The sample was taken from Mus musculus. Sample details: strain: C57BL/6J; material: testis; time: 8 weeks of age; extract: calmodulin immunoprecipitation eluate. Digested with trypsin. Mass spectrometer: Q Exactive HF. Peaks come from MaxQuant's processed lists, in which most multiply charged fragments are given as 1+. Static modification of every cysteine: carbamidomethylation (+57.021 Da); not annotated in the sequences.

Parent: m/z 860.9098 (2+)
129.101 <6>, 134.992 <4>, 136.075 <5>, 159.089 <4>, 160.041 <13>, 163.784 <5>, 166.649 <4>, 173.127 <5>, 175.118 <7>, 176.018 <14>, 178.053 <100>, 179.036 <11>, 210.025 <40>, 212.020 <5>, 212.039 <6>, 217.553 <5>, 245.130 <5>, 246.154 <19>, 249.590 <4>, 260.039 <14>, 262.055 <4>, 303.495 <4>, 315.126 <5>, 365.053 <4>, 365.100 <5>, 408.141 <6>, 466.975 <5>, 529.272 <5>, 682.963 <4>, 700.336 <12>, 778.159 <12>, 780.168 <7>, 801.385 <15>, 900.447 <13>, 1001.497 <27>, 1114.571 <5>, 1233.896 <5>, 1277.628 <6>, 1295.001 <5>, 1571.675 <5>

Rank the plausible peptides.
{"AQDEYLTVTGNPADAR": "confident, 99%"}

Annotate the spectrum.
136.075: immonium Y; 175.118: y1; 246.154: y2; 315.126: b3; 408.141: int DEY; 529.272: y5; 700.336: y7; 801.385: y8; 900.447: y9; 1001.497: y10; 1114.571: y11; 1277.628: y12

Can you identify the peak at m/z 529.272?
Peak at m/z 529.272, assigned y5: the last 5 residues (PADAR), charge 1+.